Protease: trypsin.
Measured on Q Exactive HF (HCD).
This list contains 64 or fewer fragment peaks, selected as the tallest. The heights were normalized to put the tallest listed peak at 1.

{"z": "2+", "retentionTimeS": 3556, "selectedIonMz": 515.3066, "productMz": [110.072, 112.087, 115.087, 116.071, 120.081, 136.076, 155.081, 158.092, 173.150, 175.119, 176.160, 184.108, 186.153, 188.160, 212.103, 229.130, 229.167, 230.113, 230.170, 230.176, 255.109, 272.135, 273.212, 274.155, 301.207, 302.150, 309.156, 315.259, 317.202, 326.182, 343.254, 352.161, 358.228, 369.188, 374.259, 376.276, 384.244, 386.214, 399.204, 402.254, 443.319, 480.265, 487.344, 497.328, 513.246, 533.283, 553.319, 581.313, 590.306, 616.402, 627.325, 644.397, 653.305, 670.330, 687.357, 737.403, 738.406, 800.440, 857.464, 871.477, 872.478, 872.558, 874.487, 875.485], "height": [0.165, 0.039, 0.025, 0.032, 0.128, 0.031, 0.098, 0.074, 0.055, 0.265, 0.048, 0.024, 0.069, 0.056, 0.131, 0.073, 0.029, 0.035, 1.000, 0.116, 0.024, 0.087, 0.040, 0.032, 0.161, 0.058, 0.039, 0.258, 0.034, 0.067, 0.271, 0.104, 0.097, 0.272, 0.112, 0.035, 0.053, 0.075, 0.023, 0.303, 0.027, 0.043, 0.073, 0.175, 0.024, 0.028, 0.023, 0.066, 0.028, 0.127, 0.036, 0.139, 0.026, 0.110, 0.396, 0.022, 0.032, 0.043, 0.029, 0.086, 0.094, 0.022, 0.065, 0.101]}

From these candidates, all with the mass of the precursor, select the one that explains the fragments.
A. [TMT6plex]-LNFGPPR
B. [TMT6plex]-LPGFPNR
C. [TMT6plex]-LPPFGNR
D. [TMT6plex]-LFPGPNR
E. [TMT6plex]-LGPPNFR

Answer B: [TMT6plex]-LPGFPNR.

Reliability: 0.99
Explained peaks: 175.119 y1; 386.214 y3; 533.283 y4; 590.306 y5; 687.357 y6; 343.254 b1; 497.328 b3; 644.397 b4; 158.092 y1-NH3; 272.135 y2-NH3; 369.188 y3-NH3; 670.330 y6-NH3; 315.259 a1; 616.402 a4; 302.150 int. PGF; 399.204 int. PGFP; 513.246 int. PGFPN; 112.087 imm R-NH3; 120.081 imm F; 230.170 whole tag